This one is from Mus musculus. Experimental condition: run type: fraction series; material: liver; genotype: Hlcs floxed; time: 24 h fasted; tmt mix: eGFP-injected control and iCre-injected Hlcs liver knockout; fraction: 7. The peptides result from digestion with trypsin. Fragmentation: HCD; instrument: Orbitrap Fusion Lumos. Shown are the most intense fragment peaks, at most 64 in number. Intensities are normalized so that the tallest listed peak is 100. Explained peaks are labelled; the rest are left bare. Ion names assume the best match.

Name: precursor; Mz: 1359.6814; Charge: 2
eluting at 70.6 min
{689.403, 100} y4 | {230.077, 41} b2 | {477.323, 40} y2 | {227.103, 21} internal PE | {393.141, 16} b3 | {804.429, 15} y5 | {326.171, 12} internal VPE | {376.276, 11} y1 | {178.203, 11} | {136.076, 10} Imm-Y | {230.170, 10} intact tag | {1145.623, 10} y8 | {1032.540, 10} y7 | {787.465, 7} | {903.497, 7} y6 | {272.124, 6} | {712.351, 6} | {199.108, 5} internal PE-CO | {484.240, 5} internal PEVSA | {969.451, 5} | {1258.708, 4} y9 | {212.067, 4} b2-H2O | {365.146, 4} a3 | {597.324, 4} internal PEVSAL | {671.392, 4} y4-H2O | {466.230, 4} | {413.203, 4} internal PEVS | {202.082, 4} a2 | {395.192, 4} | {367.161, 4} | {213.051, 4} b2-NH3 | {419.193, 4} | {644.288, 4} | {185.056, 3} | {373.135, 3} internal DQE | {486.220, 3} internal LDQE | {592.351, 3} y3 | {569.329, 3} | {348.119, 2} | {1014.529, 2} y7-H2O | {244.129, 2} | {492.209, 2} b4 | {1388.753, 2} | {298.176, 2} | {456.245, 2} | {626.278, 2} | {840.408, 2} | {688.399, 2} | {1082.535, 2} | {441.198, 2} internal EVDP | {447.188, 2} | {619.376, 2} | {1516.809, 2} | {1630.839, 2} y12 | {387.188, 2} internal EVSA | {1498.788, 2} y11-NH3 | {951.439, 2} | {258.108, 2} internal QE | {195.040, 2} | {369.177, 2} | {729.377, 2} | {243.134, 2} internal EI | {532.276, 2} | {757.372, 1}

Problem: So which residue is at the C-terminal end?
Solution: K, that is, lysine.

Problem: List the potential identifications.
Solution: DNYVPEVSALDQEIIEVDPDTK[TMT6plex] (confidence 99%)

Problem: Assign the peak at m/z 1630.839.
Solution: The signal at m/z 1630.839 corresponds to y12, namely the last 12 residues (DQEIIEVDPDTK), charge 1+.

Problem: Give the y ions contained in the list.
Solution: y1, y2, y3, y4, y5, y6, y7, y8, y9 and y12.

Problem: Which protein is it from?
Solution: Small ribosomal subunit protein eS17 (Rps17, P63276), residues 82 to 103.

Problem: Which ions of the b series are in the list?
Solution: b2, b3 and b4.